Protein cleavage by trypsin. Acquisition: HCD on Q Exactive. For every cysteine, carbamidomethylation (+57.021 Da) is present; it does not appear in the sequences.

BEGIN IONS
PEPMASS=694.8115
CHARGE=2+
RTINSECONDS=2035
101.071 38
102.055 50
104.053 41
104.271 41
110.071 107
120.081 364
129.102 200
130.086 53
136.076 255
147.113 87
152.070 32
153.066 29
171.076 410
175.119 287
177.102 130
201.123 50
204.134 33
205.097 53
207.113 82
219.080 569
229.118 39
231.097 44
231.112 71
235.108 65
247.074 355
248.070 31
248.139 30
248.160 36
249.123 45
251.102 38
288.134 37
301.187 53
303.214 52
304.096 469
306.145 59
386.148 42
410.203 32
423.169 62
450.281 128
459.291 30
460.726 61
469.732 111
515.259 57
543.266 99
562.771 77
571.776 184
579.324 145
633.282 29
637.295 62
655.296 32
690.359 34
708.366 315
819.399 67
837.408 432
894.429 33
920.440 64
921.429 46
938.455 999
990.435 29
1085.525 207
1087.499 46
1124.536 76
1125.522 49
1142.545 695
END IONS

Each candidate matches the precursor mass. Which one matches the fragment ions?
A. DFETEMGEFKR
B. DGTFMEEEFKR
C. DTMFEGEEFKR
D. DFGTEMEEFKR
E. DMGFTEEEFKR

Answer: E, DMGFTEEEFKR.

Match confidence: 99%
Explained peaks:
175.119	y1
303.214	y2
450.281	y3
579.324	y4
708.366	y5
837.408	y6
938.455	y7
469.732	y7++
1085.525	y8
543.266	y8++
1142.545	y9
571.776	y9++
637.295	y10++
247.074	b2
304.096	b3
690.359	y5-H2O
819.399	y6-H2O
410.203	y6-H2O++
920.440	y7-H2O
921.429	y7-NH3
460.726	y7-H2O++
1124.536	y9-H2O
1125.522	y9-NH3
562.771	y9-H2O++
219.080	a2
177.102	int GF-CO
205.097	int GF
231.097	int TE
231.112	int FT-H2O
249.123	int FT
288.134	int GFT-H2O
306.145	int GFT
102.055	imm. E
104.053	imm. M
120.081	imm. F